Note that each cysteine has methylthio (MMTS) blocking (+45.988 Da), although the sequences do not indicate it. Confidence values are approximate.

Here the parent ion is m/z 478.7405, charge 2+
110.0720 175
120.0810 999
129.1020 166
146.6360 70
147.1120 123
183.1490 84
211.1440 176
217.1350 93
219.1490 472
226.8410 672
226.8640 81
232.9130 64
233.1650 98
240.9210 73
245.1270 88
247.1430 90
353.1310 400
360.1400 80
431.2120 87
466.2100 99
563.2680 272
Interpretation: VFFPLCGK 99%
Calculated monoisotopic mass: 955.4660 Da; Error: +0.5 ppm; From protein: Thiopurine S-methyltransferase (TPMT, P51580); Protein positions: 65-72; Neutral mass: 955.466 Da; Residues whose order the peaks leave open: V1-F2, C6-G7
Identified fragments: 120.08 [imm F] | 129.10 [y1-18] | 147.11 [y1] | 183.15 [int(PL-28)] | 211.14 [int(PL)] | 219.15 [a2] | 245.13 [int(FP)] | 247.14 [b2] | 353.13 [y3] | 360.14 [int(PLC)] | 466.21 [y4] | 563.27 [y5]

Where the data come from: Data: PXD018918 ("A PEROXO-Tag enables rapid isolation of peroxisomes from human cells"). The sample under study is from Homo sapiens. The sample: strain: HEK293T; material: whole-cell lysate; extract: none (whole-cell digest); pool: Control-PEROXO and HA-PEROXO cells combined, high pH fractionated. The peptides come from proteins digested with trypsin. Source instrument: Q Exactive HF-X.